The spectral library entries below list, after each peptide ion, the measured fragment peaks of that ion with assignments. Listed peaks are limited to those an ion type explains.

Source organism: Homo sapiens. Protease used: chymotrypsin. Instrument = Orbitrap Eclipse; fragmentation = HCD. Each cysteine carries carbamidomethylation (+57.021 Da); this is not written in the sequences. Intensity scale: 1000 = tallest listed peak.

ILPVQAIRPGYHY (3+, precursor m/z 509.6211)
199.181  1000 (a2),
136.076  938 (imm(Y)),
1104.565  838 (y9),
182.081  697 (y1),
650.847  567 (y11++),
976.504  557 (y8),
602.322  452 (y10++),
552.787  429 (y9++),
227.176  350 (b2),
636.284  341 (y5)
Match confidence: confident, 99%